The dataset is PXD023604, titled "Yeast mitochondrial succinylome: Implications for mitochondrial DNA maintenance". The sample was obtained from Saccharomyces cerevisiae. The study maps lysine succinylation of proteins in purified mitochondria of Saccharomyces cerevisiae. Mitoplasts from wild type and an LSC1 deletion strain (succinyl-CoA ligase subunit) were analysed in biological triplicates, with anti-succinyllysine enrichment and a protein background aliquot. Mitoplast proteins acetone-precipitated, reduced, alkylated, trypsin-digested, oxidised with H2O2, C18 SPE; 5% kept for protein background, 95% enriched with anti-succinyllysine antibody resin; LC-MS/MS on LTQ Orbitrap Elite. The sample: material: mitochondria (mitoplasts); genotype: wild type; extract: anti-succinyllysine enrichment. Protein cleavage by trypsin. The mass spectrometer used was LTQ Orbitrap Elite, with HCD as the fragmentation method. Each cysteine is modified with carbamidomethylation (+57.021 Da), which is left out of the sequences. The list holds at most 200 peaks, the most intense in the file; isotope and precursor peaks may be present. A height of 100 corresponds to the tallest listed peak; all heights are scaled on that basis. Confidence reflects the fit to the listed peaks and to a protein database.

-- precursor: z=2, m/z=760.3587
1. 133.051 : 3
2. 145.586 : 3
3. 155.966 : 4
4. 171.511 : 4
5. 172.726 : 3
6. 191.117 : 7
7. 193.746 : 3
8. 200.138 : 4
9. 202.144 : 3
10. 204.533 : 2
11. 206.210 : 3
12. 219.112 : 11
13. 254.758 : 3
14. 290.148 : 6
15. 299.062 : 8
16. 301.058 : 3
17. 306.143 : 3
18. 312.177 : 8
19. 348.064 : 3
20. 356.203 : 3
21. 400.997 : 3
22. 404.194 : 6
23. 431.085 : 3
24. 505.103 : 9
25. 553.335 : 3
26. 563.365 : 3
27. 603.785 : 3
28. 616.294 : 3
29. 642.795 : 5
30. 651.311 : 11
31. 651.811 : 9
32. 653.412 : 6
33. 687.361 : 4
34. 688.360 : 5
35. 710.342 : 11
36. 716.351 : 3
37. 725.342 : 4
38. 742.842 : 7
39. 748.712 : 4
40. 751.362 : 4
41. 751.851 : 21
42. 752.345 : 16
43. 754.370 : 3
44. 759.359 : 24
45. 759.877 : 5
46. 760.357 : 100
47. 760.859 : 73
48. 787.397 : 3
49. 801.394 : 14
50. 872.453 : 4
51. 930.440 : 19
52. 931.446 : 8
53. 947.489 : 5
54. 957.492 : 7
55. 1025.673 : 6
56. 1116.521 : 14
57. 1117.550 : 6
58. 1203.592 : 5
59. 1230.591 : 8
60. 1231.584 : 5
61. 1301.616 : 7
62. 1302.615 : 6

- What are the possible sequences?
  AFANWENFK(succ)HR
Match confidence: very high, 99%

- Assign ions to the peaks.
  a2 (191.117), b2 (219.112), b3 (290.148), y2 (312.177), b4 (404.194), y9-NH3^2 (642.795), y9^2 (651.311), y9^2 iso1 (651.811), y4 (687.361), precursor-H2O^2 (751.362), precursor-NH3^2 (751.851), precursor^2 (760.357), precursor^2 iso1 (760.859), y5 (801.394), y6 (930.440), y6 iso1 (931.446), y7 (1116.521), y9 (1301.616), y9 iso1 (1302.615)